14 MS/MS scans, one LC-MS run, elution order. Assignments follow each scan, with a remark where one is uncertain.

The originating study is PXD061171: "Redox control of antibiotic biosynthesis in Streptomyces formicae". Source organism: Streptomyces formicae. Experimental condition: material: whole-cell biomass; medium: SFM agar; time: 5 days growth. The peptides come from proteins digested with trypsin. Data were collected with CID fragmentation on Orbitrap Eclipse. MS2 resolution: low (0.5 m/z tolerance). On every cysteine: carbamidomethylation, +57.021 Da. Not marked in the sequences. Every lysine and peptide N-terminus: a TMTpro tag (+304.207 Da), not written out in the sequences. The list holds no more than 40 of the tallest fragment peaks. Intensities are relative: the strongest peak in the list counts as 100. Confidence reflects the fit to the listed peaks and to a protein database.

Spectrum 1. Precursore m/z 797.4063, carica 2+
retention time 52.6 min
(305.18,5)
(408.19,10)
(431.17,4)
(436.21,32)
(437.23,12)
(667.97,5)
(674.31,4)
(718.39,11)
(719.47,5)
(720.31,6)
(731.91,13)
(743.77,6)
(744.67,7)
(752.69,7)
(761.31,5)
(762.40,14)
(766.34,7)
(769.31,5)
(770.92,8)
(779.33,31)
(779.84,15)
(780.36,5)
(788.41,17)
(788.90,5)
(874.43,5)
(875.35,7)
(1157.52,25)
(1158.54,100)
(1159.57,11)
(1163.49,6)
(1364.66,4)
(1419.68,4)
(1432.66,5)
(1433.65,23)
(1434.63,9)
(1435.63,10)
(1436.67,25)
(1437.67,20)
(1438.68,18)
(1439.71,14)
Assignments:
431.17,y3 +QQR
674.31,y6 +GGE
761.31,y7 +S
874.43,y8 +L
1157.52,y11 +PGE
436.21,b1 +M
408.19,a1
437.23,b1 isotope
Suggested sequence: MPGELSGGEQQR with an M+1 precursor
Reliability: 0.85
Close rivals: none
Monoisotopic mass: 1591.7949 Da | Share of listed intensity explained: 19% | Neutral mass: 1592.798 Da (M+1 peak) | Order not shown by the fragments: P2-E4, G7-E9, Q10-R12

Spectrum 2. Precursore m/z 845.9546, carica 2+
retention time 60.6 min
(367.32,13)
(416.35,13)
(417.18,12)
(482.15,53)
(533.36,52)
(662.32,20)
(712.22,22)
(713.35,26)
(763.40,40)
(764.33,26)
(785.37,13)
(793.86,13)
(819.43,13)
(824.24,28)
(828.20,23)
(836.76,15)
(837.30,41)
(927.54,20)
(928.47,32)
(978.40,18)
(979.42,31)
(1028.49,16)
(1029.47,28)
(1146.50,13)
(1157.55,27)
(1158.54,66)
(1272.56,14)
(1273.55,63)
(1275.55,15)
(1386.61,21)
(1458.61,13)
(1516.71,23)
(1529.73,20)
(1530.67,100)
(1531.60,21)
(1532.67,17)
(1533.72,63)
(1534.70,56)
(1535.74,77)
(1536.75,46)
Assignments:
416.35,y4
927.54,y9
1028.49,y10 +T
1157.55,y11 +E
1272.56,y12 +D
533.36,b2 +LD
662.32,b3 +E
763.40,b4 +T
836.76,precursor-H2O++
837.30,precursor-NH3++
764.33,b4 isotope
Suggested sequence: LDETPGVEEAVAR with an M+1 precursor
Reliability: 0.80
Close rivals: none
Neutral mass: 1689.895 Da (M+1 peak)

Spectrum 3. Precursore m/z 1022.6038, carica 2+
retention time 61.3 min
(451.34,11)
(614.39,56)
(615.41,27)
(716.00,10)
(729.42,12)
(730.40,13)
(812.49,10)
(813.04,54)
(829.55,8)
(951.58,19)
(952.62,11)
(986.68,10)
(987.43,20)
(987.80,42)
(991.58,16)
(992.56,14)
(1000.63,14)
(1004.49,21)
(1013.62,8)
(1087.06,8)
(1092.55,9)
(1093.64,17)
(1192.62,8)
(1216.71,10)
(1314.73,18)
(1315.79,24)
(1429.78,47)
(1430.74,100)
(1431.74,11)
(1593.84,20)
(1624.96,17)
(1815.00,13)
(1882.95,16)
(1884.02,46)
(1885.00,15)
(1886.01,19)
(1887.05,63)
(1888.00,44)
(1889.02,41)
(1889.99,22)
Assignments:
451.34,y1 +K
614.39,y2 +Y
729.42,y3 +D
991.58,y5 +YV
1092.55,y6 +T
812.49,y8++ +KV
951.58,b3 +DKV
1314.73,b6 +TYV
1429.78,b7 +D
615.41,y2 isotope
952.62,b3 isotope
Suggested sequence: DKVTYVDYK with an M+1 precursor
Reliability: 0.99
Close rivals: none
Monoisotopic mass: 2042.1870 Da | Share of listed intensity explained: 25% | Neutral mass: 2043.193 Da (M+1 peak) | Order not shown by the fragments: K2-V3, Y5-V6

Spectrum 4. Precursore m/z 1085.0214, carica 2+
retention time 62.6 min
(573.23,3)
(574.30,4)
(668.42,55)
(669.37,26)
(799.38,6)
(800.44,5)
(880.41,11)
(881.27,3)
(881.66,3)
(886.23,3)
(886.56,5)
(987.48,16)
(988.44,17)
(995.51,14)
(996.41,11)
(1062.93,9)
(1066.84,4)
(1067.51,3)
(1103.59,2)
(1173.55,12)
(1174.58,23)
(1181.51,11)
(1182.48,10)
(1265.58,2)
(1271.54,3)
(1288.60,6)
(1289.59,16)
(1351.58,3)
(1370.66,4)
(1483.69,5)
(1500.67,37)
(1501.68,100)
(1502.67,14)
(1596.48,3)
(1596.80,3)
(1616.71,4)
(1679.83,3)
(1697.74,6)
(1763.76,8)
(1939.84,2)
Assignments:
573.23,y5
799.38,y7 +PE
886.56,y8 +S
987.48,y9 +T
1173.55,y11 +AD
1288.60,y12 +D
1500.67,y14 +PD
668.42,b3 +TFD
880.41,b5 +PD
995.51,b6 +D
1181.51,b8 +AD
1271.54,y12-NH3
1483.69,y14-NH3
1265.58,b9-NH3
1351.58,b10-H2O
669.37,b3 isotope
881.27,b5 isotope
1182.48,b8 isotope
Suggested sequence: TFDPDDADTSPETPLSR with an M+1 precursor
Reliability: 0.99
Close rivals: none
Monoisotopic mass: 2167.0242 Da | Share of listed intensity explained: 48% | Neutral mass: 2168.028 Da (M+1 peak) | Order not shown by the fragments: T1-D3, P4-D5, A7-D8, P11-E12, T13-R17

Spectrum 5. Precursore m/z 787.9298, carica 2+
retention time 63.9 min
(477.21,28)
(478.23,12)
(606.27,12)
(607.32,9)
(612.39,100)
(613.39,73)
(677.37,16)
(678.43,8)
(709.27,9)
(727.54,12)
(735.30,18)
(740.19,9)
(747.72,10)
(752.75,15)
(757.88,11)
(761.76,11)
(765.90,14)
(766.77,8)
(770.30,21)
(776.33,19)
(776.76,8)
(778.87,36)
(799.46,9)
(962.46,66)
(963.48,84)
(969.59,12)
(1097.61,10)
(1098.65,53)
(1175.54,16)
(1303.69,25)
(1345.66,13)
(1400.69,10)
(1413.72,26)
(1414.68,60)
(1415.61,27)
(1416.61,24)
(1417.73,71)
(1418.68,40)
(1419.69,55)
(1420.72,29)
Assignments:
612.39,y5
1097.61,y10
477.21,b2 +GD
606.27,b3 +E
677.37,b4 +A
776.33,b5 +V
962.46,b7 +AD
778.87,precursor-H2O++
478.23,b2 isotope
678.43,b4 isotope
Suggested sequence: GDEAVADLVQPR with an M+1 precursor
Reliability: 0.80
Close rivals: GDEAVADLVQ[+0.9840]PR [0.20]
The 1 Da shift has two readings: isotope or deamidation.
Neutral mass: 1573.845 Da (M+1 peak)

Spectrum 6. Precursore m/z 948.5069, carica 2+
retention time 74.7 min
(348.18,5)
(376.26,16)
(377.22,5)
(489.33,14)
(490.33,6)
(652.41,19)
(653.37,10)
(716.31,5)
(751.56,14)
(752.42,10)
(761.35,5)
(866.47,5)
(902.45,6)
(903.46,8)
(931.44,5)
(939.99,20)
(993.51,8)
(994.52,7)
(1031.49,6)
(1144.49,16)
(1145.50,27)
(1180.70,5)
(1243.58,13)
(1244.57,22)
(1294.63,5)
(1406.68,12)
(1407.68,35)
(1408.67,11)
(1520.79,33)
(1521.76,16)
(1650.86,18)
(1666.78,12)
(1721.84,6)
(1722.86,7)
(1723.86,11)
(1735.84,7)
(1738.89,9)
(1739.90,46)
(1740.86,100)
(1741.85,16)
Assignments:
716.31,y6
902.45,y7 +W
1145.50,y9 +N[+0.9840]Q
1244.57,y10 +V
1407.68,y11 +Y
1520.79,y12 +L
376.26,b1 +A
489.33,b2 +L
652.41,b3 +Y
751.56,b4 +V
866.47,b5 +N[+0.9840]
994.52,b6 +Q
1180.70,b7 +W
1294.63,b8 +N
1650.86,b11 +NIE
1721.84,b12 +A
348.18,a1
377.22,b1 isotope
490.33,b2 isotope
653.37,b3 isotope
1722.86,b12 isotope
Suggested sequence: ALYVN[+0.9840]QWNNIEAR
Reliability: 0.50
Close rivals: ALYVNQ[+0.9840]WNNIEAR [0.35]
Neutral mass: 1894.999 Da

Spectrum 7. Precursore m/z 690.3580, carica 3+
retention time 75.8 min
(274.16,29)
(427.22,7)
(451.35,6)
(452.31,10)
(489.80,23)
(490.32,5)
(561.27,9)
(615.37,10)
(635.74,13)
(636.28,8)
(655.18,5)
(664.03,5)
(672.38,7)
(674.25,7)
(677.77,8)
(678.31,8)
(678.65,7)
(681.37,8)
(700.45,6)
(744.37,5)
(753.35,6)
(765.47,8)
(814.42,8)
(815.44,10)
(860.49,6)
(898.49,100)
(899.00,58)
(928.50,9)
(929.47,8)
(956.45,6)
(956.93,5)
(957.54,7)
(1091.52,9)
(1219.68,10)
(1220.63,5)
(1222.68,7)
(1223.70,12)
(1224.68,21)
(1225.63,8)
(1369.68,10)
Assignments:
814.42,y8
765.47,y15++
753.35,b4
898.49,b15++
700.45,y7-NH3
561.27,b8-H2O++
Suggested sequence: SFTLDGTLDPDATSAPR with an M+1 precursor
Reliability: 0.60
Close rivals: DRWTDYEVPTLDVR [0.20]
The evidence is split between these peptides.
Neutral mass: 2068.052 Da (M+1 peak)

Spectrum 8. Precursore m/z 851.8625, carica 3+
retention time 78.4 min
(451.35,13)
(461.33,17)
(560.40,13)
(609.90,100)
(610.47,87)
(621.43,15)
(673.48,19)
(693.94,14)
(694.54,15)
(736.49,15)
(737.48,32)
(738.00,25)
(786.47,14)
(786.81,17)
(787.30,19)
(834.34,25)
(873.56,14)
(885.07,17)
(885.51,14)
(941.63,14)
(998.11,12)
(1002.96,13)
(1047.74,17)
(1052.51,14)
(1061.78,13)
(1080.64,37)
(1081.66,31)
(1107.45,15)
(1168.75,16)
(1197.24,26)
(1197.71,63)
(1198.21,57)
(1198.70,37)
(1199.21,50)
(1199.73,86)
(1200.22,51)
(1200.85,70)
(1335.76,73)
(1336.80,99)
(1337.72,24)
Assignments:
1080.64,y12
1335.76,y15 +PAS
998.11,y18++ +LLK
461.33,b2 +GV
560.40,b3 +V
673.48,b4 +L
786.47,b5 +L
609.90,b6++ +K
693.94,b8++ +PA
737.48,b9++ +S
1081.66,y12 isotope
Suggested sequence: GVVLLKPASPGTGVIAGGPVR
Reliability: 0.85
Close rivals: none
Monoisotopic mass: 2552.5663 Da | Mass error: -0.3 ppm | Share of listed intensity explained: 28% | Neutral mass: 2552.566 Da | Cleavage: one end was not made by the enzyme | Order not shown by the fragments: G1-V2, P7-A8, P10-R21

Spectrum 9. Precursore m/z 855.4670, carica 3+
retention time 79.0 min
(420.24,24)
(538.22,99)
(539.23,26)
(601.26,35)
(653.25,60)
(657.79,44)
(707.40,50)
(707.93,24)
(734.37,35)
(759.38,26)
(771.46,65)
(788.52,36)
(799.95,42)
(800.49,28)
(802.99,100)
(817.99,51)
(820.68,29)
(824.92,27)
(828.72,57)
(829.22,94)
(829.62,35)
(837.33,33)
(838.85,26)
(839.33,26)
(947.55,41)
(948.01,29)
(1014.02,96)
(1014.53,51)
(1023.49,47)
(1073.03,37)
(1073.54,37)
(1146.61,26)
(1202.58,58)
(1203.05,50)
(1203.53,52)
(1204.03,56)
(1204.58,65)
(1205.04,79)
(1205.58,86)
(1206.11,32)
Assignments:
538.22,y4
653.25,y5 +N[+0.9840]
1023.49,y9
828.72,y14++
1073.54,y16++ +GK
420.24,b1 +D
601.26,b5++
657.79,b6++ +I
707.40,b7++ +V
771.46,b8++ +Q
799.95,b9++ +G
1014.02,b13++
948.01,b12-NH3++ or b12-H2O++
539.23,y4 isotope
Suggested sequence: DGKYEIVQGLSIN[+0.9840]EFSR
Reliability: 0.98
Close rivals: none
Monoisotopic mass: 2563.3779 Da | Mass error: +0.5 ppm | Share of listed intensity explained: 37% | Neutral mass: 2563.379 Da | Order not shown by the fragments: G2-K3, Y4-E5, L10-I12, E14-R17

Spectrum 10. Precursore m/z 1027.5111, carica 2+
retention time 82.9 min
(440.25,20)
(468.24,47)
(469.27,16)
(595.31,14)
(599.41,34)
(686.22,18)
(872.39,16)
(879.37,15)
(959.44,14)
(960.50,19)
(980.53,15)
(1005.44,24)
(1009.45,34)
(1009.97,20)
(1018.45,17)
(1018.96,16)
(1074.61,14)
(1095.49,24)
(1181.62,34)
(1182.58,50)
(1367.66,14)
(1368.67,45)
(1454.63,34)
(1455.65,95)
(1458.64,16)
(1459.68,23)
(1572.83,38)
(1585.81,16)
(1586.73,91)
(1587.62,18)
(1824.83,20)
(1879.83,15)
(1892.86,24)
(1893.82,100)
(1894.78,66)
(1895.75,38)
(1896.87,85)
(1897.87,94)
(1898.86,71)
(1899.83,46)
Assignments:
595.31,y5
879.37,y8 +NGL
980.53,y9 +T
1095.49,y10 +N[+0.9840]
1182.58,y11 +S
1368.67,y12 +W
1455.65,y13 +S
1586.73,y14 +M
468.24,b1 +Y
599.41,b2 +M
686.22,b3 +S
872.39,b4 +W
959.44,b5 +S
1074.61,b6 +N[+0.9840]
1459.68,b10
1572.83,b11 +L
1879.83,b14 +GSY
440.25,a1
1018.45,precursor-H2O++
469.27,b1 isotope
1587.62,y14 isotope
Suggested sequence: YMSWSN[+0.9840]TNGLLGSYR
Reliability: 0.85
Close rivals: none
Monoisotopic mass: 2052.9900 Da | Mass error: +8.6 ppm | Share of listed intensity explained: 45% | Neutral mass: 2053.008 Da | Order not shown by the fragments: N8-L10, G12-Y14

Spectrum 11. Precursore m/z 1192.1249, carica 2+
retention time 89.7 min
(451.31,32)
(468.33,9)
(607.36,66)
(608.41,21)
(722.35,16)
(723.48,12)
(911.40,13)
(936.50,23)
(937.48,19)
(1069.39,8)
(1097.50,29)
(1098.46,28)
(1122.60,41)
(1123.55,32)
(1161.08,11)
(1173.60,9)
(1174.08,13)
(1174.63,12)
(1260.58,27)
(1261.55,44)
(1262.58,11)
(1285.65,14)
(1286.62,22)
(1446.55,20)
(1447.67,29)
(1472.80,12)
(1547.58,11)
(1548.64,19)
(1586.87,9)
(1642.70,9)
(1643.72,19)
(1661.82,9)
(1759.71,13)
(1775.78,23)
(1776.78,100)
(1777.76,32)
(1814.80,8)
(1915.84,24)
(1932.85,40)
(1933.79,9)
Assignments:
451.31,y1 +K
607.36,y3 +GV
722.35,y4 +D
936.50,y6 +TI
1122.60,y7 +W
1285.65,y8 +Y
468.33,b1 +Y
911.40,b6
1097.50,b7 +W
1260.58,b8 +Y
1446.55,b9 +W
1547.58,b10 +T
1775.78,b12 +ID
1642.70,b11-H2O
1643.72,b11-NH3
1814.80,b13-H2O
608.41,y3 isotope
1123.55,y7 isotope
Suggested sequence: YTGGNNWYWTIDGVK with an M+1 precursor
Reliability: 0.90
Close rivals: YTGGNN[+0.9840]WYWTIDGVK [0.10]
The 1 Da shift has two readings: isotope or deamidation.
Monoisotopic mass: 2381.2301 Da | Share of listed intensity explained: 46% | Neutral mass: 2382.235 Da (M+1 peak) | Order not shown by the fragments: T2-N6, G13-V14

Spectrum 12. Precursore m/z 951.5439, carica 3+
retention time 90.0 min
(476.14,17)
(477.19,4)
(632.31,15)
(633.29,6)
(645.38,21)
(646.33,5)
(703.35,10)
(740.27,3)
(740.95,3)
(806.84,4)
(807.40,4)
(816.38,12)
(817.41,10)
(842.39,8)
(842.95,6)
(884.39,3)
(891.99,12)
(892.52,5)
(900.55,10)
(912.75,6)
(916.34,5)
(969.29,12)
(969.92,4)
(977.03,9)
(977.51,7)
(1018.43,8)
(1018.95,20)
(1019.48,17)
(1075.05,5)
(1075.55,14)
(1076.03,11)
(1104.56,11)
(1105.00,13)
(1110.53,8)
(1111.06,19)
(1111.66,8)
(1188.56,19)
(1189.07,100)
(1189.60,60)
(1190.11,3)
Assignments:
645.38,y3 +PPK
900.55,y6 +PGT
969.92,y17++
1018.95,y18++ +P
1111.66,y20++ +VS
806.84,b14++
842.39,b15++ +A
891.99,b16++ +V
977.03,b18++ +LG
1105.00,b21++ +PGT
646.33,y3 isotope
Suggested sequence: PAGTVSPSVCAPLAAVLGPGTPPK
Reliability: 0.60
Close rivals: none
Neutral mass: 2851.610 Da

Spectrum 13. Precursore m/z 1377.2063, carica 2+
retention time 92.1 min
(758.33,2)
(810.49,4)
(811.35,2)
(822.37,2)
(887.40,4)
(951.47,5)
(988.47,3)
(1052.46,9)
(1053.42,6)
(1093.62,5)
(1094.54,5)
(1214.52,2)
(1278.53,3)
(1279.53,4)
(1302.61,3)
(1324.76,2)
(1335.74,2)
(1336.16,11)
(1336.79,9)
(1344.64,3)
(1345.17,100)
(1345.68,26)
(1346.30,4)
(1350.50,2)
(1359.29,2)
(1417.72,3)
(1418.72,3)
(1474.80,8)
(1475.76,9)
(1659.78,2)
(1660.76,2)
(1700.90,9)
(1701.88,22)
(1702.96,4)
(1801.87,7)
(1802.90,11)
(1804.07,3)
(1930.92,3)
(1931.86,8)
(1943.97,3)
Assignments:
810.49,y8
1093.62,y11 +GLI
1417.72,y14 +PNI
1474.80,y15 +G
1700.90,y17 +PE
1930.92,y19 +ET
822.37,b4
951.47,b5 +E
1052.46,b6 +T
1278.53,b8 +PE
1335.74,b9 +G
1659.78,b12 +PNI
811.35,y8 isotope
1053.42,b6 isotope
1418.72,y14 isotope
1660.76,b12 isotope
Suggested sequence: M[+15.9949]CPIETPEGPNIGLIGSLASYGR with an M+1 precursor
Reliability: 0.90
Close rivals: none
Monoisotopic mass: 2751.3896 Da | Share of listed intensity explained: 22% | Neutral mass: 2752.398 Da (M+1 peak) | Order not shown by the fragments: M1-I4, P7-E8, P10-I12, G13-I15, G16-R23

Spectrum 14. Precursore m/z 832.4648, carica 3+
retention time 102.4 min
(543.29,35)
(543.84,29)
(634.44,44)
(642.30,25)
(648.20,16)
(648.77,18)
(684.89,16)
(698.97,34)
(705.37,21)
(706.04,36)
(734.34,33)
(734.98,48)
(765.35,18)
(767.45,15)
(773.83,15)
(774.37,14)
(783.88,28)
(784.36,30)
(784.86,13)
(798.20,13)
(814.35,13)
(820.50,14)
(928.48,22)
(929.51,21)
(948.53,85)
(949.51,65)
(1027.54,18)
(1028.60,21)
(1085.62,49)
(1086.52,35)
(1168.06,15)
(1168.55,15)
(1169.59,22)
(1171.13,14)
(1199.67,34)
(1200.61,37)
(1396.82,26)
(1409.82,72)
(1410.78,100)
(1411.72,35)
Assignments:
928.48,y10
1027.54,y11 +V
1199.67,y13 +GD
1409.82,y15 +PI
705.37,y15++
773.83,y16++ +H
634.44,b3 +TVE
820.50,b4 +W
948.53,b5 +Q
1085.62,b6 +H
543.29,b6++
734.34,b10++
784.36,b11++ +V
949.51,b5 isotope
1086.52,b6 isotope
Suggested sequence: TVEWQHPIGDVVSALAAAGLR with an M+1 precursor
Reliability: 0.90
Close rivals: none
Monoisotopic mass: 2493.3664 Da | Share of listed intensity explained: 47% | Neutral mass: 2494.373 Da (M+1 peak) | Order not shown by the fragments: T1-E3, P7-I8, G9-D10, V12-R21